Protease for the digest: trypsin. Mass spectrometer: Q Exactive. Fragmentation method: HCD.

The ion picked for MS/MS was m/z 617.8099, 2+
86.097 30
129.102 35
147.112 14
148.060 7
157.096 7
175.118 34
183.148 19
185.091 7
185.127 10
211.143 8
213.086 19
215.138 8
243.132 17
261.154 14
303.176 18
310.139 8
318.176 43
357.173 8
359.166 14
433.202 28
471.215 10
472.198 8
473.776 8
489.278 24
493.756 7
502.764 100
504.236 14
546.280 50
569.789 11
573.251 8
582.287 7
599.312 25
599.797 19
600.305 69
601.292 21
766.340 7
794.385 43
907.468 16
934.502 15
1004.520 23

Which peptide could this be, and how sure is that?
  [+42.0106]-TSPISEDTSKK (99%)

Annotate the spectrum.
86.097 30 immonium L/I
129.102 35 y1-H2O
147.112 14 y1
148.060 7 ?
157.096 7 ?
175.118 34 ?
183.148 19 ?
185.091 7 ?
185.127 10 ?
211.143 8 ?
213.086 19 b2-H2O
215.138 8 ?
243.132 17 ?
261.154 14 ?
303.176 18 ?
310.139 8 b3-H2O
318.176 43 ?
357.173 8 ?
359.166 14 ?
433.202 28 ?
471.215 10 ?
472.198 8 ?
473.776 8 ?
489.278 24 ?
493.756 7 y9-H2O^2+
502.764 100 y9^2+
504.236 14 ?
546.280 50 y10^2+
569.789 11 ?
573.251 8 ?
582.287 7 ?
599.312 25 ?
599.797 19 ?
600.305 69 ?
601.292 21 ?
766.340 7 ?
794.385 43 y7
907.468 16 y8
934.502 15 ?
1004.520 23 y9

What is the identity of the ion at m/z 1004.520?
The peak at m/z 1004.520 is the ion y9, which here means the last 9 residues (PISEDTSKK), charge 1+.

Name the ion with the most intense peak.
Ion: y9^2+. m/z: 502.764. Corresponds to the last 9 residues (PISEDTSKK), charge 2+.

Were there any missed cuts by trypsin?
1 (after K10).

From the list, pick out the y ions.
y1, y7, y8, y9 and y10.